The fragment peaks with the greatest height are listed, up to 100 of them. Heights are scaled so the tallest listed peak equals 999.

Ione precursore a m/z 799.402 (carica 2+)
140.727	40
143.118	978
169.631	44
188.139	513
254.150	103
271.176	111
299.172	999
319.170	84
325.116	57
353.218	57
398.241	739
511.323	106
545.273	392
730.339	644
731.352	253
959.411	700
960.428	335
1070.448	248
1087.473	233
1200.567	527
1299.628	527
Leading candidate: (cam)-LQVISDFDM(ox)TLSR
Estimated probability: 40%
Neutral mass: 1596.789 Da
Peak assignments: b2 299.17, a1 143.12, b3 398.24, y11 1299.63, y10 1200.57, y9-NH3 1070.45, y9 1087.47, a2 271.18, b4 511.32

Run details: organism=Mus musculus. Sample conditions: strain: Sf9 cells; material: purified protein from culture medium (gel band); genotype: expression of mouse Gm11437-FLAG-His; extract: in-gel digestion. Proteins were proteolysed with trypsin. The data come from Q Exactive.